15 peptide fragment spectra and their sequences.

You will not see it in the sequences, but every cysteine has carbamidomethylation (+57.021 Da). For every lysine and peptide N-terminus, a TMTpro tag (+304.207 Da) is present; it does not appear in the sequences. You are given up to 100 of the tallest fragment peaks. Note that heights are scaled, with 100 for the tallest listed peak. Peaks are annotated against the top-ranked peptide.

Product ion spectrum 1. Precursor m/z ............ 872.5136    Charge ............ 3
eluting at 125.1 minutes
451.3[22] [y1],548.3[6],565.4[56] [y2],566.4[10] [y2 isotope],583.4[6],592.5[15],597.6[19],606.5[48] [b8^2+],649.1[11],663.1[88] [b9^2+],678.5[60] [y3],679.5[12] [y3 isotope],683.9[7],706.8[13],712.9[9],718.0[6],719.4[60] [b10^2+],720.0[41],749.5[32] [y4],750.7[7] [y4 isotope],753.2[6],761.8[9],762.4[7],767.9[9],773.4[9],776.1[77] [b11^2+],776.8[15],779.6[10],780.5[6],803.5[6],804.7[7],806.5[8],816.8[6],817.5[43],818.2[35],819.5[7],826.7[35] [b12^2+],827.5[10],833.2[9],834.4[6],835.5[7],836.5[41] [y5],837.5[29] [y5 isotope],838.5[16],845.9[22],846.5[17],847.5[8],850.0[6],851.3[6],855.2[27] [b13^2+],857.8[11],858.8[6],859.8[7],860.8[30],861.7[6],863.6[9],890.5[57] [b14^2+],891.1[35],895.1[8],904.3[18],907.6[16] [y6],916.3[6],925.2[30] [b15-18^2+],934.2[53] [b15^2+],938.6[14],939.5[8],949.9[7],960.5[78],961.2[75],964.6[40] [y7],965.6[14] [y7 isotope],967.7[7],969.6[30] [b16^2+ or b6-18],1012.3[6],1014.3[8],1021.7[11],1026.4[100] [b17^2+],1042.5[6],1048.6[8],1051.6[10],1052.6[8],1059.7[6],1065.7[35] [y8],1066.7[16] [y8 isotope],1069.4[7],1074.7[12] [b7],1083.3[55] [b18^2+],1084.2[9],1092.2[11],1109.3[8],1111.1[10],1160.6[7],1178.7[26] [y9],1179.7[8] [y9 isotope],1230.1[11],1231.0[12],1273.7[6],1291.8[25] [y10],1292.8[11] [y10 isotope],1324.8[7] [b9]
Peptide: VIQVENSHIILTGASALNK
ID confidence: 99%
Theoretical neutral mass: 2614.5303 Da
Mass error: -4.3 ppm
Intensity explained: 56%
Protein match: Acetyl-CoA carboxylase 2 (ACACB, O00763)
Precursor neutral mass: 2614.519 Da
Residues the ladder does not order: V1-S7

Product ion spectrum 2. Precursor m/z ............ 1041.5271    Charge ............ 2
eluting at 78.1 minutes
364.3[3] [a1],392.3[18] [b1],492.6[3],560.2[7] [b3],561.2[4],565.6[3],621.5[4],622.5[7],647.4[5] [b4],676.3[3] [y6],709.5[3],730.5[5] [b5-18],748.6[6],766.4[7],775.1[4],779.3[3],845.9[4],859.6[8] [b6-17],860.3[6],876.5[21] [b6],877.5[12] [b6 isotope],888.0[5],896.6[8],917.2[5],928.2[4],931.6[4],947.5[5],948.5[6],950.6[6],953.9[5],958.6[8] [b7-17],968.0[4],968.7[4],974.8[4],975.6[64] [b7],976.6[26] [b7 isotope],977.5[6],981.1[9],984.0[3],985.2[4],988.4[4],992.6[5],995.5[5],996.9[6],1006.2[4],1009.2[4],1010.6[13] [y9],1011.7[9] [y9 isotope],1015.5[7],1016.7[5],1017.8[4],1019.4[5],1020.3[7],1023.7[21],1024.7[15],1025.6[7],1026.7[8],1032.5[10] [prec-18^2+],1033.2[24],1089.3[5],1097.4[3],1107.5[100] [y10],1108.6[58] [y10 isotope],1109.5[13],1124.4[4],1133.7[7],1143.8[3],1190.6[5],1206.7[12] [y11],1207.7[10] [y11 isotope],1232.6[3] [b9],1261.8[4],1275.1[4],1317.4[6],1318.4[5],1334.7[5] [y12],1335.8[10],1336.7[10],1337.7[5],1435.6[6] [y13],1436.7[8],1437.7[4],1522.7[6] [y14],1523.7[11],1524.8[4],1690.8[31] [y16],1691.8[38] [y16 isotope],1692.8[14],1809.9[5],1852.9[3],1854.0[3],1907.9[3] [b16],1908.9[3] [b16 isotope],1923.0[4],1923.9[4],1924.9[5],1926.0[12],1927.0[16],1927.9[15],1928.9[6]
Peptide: SPASTQVPCSSTTAEVR
ID confidence: 99%
Theoretical neutral mass: 2081.0384 Da
Mass error: +0.6 ppm
Intensity explained: 51%
Protein match: C2 domain-containing protein 3 (C2CD3, Q4AC94)
Precursor neutral mass: 2081.040 Da
Residues the ladder does not order: P2-A3, T12-V16

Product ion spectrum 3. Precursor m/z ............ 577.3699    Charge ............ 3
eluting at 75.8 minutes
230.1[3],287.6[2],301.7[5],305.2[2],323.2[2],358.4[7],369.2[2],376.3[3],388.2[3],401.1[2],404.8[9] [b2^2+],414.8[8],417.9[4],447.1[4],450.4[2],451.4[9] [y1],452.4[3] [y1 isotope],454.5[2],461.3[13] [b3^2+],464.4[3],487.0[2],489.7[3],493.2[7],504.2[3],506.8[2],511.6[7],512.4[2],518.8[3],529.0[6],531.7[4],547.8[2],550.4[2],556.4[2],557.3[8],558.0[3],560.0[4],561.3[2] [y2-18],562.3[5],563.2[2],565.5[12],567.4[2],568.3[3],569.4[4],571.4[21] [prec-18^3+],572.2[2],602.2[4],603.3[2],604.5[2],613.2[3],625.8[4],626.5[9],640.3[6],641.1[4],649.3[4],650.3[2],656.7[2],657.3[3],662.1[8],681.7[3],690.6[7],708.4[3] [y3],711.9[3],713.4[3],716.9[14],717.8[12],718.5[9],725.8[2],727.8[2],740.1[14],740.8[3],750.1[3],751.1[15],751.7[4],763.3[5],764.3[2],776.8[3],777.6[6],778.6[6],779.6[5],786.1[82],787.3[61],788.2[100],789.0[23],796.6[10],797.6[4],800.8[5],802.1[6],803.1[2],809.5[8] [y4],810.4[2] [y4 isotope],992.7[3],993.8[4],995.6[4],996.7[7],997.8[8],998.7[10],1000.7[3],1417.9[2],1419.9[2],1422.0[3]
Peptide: KAITEQK
ID confidence: 90%
Theoretical neutral mass: 1729.0920 Da
Mass error: -2.4 ppm
Intensity explained: 10%
Protein match: Golgin subfamily A member 3 (GOLGA3, Q08378)
Precursor neutral mass: 1729.088 Da
Residues the ladder does not order: K1-A2, E5-Q6

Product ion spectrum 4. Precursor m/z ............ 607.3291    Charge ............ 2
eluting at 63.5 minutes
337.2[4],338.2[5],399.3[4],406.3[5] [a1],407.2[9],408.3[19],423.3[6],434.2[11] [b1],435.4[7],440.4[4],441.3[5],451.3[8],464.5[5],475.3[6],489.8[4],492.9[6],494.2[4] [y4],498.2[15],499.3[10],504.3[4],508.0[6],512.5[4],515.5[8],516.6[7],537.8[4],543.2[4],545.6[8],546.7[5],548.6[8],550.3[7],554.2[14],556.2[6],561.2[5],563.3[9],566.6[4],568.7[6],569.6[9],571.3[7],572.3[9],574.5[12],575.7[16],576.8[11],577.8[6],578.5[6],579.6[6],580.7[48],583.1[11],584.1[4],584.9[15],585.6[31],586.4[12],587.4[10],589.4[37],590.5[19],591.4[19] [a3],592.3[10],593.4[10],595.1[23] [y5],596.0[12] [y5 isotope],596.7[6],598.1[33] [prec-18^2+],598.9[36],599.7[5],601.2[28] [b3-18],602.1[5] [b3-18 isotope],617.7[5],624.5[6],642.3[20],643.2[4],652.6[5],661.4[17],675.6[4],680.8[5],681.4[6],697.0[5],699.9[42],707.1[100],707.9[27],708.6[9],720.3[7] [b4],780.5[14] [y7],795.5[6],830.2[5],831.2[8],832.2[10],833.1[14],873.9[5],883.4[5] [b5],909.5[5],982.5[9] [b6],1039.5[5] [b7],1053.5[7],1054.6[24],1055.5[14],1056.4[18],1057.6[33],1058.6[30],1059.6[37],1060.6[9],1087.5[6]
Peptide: EGQTYVGR
ID confidence: 90%
Theoretical neutral mass: 1212.6423 Da
Mass error: +1.1 ppm
Intensity explained: 15%
Protein match: Kinesin-like protein KIF16B (KIF16B, Q96L93)
Precursor neutral mass: 1212.644 Da
Residues the ladder does not order: G2-Q3

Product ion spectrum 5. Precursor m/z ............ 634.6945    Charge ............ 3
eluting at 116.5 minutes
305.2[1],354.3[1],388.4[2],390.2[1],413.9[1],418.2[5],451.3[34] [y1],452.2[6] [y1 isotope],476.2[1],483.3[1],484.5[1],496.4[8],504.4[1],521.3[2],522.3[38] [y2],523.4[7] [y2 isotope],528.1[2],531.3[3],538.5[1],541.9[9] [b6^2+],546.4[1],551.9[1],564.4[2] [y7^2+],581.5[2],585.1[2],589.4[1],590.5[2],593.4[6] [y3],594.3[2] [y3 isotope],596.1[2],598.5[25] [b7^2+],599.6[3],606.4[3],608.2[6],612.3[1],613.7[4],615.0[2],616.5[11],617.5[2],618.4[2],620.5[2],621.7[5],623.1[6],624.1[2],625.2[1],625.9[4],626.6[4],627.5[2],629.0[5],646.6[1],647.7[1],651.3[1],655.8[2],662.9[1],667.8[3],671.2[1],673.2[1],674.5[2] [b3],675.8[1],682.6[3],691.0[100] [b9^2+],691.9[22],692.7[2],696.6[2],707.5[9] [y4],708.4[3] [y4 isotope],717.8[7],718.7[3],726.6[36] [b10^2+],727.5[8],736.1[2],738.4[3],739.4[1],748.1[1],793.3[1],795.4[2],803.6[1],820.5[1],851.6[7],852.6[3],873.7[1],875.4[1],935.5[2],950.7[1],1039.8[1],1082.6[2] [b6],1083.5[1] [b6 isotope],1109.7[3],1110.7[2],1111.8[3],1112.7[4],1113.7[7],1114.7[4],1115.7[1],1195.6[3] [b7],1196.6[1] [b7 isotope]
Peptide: QLQTCFINAAK
ID confidence: 98%
Theoretical neutral mass: 1901.0690 Da
Mass error: -3.8 ppm
Intensity explained: 57%
Protein match: IQ calmodulin-binding motif-containing protein 1 (IQCB1, Q15051)
Precursor neutral mass: 1901.062 Da
Residues the ladder does not order: Q1-Q3, C5-F6

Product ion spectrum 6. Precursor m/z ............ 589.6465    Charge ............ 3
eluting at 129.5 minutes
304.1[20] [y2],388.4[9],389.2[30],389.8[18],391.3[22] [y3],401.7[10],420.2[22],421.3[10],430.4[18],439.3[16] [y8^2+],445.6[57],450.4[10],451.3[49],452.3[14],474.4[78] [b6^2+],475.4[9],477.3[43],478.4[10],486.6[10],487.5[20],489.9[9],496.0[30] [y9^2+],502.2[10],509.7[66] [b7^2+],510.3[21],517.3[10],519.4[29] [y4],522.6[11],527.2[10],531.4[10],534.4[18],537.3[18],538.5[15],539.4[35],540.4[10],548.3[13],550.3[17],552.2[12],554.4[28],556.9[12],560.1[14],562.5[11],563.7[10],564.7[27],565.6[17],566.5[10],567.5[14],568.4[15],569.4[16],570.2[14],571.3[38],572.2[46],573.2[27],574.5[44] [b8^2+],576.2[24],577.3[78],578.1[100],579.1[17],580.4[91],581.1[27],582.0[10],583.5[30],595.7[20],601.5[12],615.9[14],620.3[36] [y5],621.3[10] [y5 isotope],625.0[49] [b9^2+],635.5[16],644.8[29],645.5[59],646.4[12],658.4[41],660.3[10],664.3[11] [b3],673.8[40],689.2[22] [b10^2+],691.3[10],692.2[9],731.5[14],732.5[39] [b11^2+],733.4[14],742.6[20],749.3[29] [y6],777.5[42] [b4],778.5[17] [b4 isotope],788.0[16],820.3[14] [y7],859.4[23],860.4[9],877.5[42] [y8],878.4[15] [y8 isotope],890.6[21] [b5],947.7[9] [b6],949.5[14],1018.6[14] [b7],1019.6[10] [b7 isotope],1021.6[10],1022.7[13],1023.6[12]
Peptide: VEMLLGAETQSER
ID confidence: 99%
Theoretical neutral mass: 1765.9205 Da
Mass error: -1.6 ppm
Intensity explained: 29%
Protein match: Rho guanine nucleotide exchange factor 26 (ARHGEF26, Q96DR7)
Precursor neutral mass: 1765.918 Da
Residues the ladder does not order: V1-M3, E12-R13

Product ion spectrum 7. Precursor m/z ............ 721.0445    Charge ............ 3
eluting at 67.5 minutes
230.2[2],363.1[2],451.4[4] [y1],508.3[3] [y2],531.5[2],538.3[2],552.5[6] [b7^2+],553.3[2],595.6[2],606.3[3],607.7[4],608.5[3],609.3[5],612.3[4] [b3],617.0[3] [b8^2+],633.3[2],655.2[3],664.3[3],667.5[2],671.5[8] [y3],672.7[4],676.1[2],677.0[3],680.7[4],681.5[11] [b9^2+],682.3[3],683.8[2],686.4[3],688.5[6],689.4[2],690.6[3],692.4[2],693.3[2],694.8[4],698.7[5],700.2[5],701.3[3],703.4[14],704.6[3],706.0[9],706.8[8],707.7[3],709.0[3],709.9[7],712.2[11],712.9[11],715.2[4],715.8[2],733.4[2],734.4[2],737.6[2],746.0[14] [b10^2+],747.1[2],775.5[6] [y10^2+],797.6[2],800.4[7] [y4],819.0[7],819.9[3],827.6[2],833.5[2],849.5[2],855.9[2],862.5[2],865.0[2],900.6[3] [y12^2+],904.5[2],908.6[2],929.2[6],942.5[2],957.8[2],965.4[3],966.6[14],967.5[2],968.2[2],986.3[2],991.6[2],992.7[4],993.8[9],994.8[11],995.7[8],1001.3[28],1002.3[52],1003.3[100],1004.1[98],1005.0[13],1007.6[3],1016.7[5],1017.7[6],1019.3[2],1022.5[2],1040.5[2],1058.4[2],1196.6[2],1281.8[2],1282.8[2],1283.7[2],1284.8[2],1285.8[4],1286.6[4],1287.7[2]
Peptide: GYSPTHREEEYGK
ID confidence: 90%
Theoretical neutral mass: 2160.1097 Da
Mass error: +0.9 ppm
Intensity explained: 10%
Protein match: Filaggrin (FLG, P20930)
Precursor neutral mass: 2160.112 Da
Residues the ladder does not order: Y2-S3, P4-R7

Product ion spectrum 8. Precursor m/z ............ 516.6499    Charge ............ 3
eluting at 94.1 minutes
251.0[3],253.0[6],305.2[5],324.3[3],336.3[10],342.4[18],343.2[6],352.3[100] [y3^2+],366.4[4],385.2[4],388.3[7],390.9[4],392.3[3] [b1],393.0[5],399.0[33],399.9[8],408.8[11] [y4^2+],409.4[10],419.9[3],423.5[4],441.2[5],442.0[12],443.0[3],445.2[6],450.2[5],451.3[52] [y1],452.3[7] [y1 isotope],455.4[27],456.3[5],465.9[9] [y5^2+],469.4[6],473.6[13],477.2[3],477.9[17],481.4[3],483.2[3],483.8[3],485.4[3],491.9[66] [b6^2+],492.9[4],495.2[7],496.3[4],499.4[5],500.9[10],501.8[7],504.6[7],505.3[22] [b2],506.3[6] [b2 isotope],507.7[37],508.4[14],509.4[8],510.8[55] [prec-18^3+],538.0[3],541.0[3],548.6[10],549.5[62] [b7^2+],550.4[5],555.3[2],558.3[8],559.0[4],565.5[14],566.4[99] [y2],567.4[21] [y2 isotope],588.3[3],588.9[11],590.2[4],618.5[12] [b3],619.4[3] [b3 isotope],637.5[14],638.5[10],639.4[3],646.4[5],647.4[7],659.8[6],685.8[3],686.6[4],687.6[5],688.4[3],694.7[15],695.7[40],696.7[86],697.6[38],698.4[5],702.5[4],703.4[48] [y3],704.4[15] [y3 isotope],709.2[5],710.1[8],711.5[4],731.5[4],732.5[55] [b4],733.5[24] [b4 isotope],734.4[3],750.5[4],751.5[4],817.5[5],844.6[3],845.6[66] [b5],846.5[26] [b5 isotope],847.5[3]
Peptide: SLLNIHDK
ID confidence: 99%
Theoretical neutral mass: 1546.9328 Da
Mass error: -3.2 ppm
Intensity explained: 52%
Protein match: Coiled-coil domain-containing protein 14 (CCDC14, Q49A88)
Precursor neutral mass: 1546.928 Da
Residues the ladder does not order: none

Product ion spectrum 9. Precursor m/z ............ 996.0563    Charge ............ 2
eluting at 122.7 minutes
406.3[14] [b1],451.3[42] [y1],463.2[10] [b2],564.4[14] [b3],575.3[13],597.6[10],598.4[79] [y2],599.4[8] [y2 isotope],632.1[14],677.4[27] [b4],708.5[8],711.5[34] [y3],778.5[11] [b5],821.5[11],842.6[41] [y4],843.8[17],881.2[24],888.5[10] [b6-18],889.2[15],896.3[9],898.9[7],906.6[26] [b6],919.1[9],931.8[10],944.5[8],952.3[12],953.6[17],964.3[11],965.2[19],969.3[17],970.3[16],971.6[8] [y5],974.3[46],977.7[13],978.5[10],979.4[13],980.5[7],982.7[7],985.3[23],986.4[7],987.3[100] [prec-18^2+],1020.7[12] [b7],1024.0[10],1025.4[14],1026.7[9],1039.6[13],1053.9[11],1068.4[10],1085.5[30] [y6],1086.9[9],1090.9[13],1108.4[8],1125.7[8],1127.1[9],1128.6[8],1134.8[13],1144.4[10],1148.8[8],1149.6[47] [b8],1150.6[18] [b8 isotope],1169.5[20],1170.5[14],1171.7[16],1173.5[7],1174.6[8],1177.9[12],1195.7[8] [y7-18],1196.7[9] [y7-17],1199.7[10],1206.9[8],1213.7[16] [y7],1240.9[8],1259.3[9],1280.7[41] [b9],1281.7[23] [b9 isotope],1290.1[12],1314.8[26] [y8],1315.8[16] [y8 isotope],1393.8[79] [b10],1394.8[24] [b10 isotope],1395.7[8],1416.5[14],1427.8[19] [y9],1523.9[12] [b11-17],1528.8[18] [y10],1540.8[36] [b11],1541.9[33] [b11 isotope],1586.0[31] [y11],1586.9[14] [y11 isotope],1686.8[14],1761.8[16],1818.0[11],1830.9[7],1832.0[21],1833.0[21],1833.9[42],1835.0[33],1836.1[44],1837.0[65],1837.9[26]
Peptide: TGTLTQNEMIFK
ID confidence: 99%
Theoretical neutral mass: 1990.1054 Da
Mass error: -3.7 ppm
Intensity explained: 49%
Precursor neutral mass: 1990.098 Da
Residues the ladder does not order: none

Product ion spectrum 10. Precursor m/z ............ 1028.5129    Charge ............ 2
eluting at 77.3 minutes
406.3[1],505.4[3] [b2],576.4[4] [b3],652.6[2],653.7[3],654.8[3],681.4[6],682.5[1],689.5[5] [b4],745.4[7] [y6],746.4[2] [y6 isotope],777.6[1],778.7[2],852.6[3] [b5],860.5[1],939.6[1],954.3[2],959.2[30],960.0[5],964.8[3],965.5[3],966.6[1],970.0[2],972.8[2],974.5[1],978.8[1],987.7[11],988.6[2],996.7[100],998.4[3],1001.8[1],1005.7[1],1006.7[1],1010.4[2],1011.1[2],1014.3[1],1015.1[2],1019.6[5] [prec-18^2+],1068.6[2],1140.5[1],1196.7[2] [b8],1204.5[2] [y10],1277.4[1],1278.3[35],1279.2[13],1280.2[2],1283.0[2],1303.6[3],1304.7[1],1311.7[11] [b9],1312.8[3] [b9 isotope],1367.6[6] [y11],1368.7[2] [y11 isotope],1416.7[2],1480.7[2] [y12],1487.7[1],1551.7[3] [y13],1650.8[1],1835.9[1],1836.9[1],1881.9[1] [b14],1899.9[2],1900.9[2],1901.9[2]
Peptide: TVAIYSEQDTGQM(ox)HR
ID confidence: 90%
Theoretical neutral mass: 2055.0016 Da
Mass error: +4.7 ppm
Intensity explained: 18%
Protein match: Pyruvate carboxylase, mitochondrial (PC, P11498)
Precursor neutral mass: 2055.011 Da
Residues the ladder does not order: T1-V2, S6-Q8, T10-H14

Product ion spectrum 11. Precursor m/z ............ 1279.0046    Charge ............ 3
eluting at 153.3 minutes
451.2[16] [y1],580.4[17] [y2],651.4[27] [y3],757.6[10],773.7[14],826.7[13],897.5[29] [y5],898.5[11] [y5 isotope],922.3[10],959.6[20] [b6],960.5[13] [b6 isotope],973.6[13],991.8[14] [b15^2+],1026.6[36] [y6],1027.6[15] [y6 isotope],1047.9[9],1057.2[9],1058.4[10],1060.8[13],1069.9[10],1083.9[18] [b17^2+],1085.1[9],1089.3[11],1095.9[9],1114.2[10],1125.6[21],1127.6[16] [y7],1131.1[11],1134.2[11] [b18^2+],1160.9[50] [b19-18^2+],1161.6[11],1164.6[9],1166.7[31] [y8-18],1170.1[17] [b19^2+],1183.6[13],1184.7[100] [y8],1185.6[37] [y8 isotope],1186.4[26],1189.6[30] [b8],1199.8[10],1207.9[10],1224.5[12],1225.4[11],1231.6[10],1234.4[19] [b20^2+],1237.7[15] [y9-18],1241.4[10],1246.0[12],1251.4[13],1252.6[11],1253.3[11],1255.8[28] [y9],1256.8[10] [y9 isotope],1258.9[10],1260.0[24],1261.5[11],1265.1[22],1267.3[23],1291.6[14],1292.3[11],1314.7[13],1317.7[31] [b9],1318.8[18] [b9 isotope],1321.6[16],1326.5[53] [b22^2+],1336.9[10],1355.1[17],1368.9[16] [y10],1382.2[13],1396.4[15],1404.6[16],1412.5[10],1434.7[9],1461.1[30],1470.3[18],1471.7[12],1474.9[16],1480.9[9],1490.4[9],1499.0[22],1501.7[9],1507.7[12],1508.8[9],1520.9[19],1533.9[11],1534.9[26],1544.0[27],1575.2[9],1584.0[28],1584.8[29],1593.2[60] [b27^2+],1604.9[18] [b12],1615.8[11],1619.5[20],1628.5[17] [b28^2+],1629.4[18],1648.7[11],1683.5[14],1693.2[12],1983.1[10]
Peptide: LNLQSVTEQSSLDDFLATAELAGTEFVAEK
ID confidence: 99%
Theoretical neutral mass: 3834.0072 Da
Mass error: -4.0 ppm
Intensity explained: 45%
Protein match: Large subunit GTPase 1 homolog (LSG1, Q9H089)
Precursor neutral mass: 3833.992 Da
Residues the ladder does not order: L1-V6, T7-E8, S10-L12, D13-F15, L16-A17, F26-V27

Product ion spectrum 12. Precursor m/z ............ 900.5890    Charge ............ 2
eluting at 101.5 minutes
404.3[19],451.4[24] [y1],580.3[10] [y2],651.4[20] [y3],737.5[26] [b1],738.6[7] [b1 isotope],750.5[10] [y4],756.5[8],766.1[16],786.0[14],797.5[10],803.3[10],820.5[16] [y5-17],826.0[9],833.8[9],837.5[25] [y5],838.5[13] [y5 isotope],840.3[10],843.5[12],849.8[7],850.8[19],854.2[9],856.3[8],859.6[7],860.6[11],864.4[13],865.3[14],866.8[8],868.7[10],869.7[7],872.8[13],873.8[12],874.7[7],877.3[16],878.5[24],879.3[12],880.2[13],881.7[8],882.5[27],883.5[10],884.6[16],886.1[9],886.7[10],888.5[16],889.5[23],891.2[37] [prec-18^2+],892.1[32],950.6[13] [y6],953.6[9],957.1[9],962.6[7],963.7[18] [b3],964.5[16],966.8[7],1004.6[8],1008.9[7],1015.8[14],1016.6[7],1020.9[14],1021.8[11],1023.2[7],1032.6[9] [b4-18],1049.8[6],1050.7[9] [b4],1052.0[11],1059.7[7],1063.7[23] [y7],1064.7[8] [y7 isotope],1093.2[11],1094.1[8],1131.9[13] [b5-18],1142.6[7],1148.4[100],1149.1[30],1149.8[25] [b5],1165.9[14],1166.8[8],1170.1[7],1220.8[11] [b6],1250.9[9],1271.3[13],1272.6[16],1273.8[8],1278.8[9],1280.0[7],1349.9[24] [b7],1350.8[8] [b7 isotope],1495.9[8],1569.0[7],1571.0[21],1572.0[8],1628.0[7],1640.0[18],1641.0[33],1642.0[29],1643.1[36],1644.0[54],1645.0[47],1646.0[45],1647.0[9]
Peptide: KLLSVAEK
ID confidence: 99%
Theoretical neutral mass: 1799.1702 Da
Mass error: -3.8 ppm
Intensity explained: 23%
Protein match: Enhancer of mRNA-decapping protein 3 (EDC3, Q96F86)
Precursor neutral mass: 1799.163 Da
Residues the ladder does not order: none

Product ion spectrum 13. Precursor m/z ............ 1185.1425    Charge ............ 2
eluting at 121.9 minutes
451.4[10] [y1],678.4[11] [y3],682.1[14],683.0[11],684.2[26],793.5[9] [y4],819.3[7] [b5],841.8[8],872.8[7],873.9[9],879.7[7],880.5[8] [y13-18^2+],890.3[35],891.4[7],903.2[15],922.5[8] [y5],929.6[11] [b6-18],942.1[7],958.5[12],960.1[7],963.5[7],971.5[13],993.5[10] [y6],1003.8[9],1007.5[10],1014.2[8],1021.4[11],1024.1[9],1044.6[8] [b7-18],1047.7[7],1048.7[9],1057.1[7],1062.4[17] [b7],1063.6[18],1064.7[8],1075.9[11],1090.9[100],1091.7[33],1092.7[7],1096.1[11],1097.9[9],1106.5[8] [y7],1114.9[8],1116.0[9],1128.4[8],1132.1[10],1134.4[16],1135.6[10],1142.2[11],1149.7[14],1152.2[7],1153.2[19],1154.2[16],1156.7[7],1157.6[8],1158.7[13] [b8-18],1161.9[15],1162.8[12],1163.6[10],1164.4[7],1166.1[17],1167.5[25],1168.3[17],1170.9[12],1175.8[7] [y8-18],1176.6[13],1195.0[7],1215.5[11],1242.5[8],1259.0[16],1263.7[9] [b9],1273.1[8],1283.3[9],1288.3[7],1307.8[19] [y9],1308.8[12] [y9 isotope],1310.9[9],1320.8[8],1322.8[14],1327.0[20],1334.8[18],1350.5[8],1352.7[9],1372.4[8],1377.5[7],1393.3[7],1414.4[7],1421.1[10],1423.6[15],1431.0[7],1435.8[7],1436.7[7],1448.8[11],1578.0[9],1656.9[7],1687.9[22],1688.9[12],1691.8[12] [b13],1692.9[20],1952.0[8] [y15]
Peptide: LSSLNQDNSLAEDNLK
ID confidence: 90%
Theoretical neutral mass: 2368.2731 Da
Mass error: -1.1 ppm
Intensity explained: 15%
Protein match: Thyroid receptor-interacting protein 11 (TRIP11, Q15643)
Precursor neutral mass: 2368.270 Da
Residues the ladder does not order: S2-N5, Q6-D7, N8-S9, N14-L15

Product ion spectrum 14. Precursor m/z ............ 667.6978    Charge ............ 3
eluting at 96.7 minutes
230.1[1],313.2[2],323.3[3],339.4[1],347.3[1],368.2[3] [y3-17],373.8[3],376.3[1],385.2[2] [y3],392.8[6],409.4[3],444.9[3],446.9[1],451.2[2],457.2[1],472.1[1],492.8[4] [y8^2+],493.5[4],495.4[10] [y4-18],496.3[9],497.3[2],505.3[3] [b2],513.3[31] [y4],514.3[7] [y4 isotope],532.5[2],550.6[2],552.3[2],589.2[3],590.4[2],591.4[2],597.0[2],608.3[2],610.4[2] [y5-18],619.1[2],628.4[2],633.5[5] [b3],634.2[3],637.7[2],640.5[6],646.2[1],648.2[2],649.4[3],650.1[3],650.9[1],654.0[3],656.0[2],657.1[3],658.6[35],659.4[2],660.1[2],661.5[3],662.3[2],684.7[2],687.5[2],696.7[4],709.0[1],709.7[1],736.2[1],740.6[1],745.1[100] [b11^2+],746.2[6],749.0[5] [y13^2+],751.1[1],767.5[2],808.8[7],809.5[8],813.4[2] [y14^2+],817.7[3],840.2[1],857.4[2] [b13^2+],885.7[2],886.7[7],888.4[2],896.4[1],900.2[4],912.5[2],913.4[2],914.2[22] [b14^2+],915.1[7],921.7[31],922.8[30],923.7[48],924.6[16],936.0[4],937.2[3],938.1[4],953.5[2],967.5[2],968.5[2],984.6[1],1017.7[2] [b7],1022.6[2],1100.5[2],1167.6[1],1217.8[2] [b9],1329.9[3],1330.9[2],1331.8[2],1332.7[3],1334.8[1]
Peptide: AEQLAAEAERDQPLR
ID confidence: 99%
Theoretical neutral mass: 2000.0612 Da
Mass error: +5.2 ppm
Intensity explained: 36%
Protein match: Pre-mRNA-splicing factor SYF1 (XAB2, Q9HCS7)
Precursor neutral mass: 2000.072 Da
Residues the ladder does not order: L4-E7, A8-E9, R10-D11

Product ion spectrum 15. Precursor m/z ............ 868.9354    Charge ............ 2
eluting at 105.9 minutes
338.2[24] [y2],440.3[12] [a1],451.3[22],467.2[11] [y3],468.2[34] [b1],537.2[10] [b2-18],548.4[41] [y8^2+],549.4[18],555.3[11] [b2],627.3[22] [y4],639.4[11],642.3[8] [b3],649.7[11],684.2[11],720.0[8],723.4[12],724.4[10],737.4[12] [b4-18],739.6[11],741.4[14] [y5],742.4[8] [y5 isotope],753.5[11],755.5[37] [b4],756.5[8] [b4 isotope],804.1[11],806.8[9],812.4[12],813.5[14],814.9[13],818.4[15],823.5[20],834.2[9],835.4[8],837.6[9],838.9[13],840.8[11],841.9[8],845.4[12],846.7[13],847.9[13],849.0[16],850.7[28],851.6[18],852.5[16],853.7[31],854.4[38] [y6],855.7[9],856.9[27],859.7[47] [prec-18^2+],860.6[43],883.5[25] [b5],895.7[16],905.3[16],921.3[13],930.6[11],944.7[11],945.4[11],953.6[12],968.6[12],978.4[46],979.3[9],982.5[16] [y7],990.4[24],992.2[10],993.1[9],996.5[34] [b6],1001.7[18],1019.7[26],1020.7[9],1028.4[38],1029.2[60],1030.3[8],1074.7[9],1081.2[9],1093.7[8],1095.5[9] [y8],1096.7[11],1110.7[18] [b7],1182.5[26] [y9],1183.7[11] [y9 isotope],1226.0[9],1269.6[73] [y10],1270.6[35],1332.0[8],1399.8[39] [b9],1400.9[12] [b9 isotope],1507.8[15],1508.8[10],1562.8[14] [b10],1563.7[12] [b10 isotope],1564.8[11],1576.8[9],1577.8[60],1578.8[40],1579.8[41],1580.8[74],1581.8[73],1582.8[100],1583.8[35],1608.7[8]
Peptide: YSSLQLNCEYR
ID confidence: 99%
Theoretical neutral mass: 1735.8524 Da
Mass error: +2.2 ppm
Intensity explained: 30%
Protein match: Fibronectin type-III domain-containing protein 3A (FNDC3A, Q9Y2H6)
Precursor neutral mass: 1735.856 Da
Residues the ladder does not order: none

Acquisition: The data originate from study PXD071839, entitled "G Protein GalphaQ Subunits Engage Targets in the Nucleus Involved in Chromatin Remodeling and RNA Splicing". Species sampled: Homo sapiens. Sample conditions: strain: HEK293A; material: cells; extract: streptavidin pulldown of biotinylated proteins; multiplexed conditions: Galphaq(Q209L)-TurboID, Galphaq(wild type)-TurboID, TurboID-CaaX control. Enzyme: trypsin. Instrument: Orbitrap Fusion; fragmentation: CID. Fragment m/z values are accurate only to about 0.5.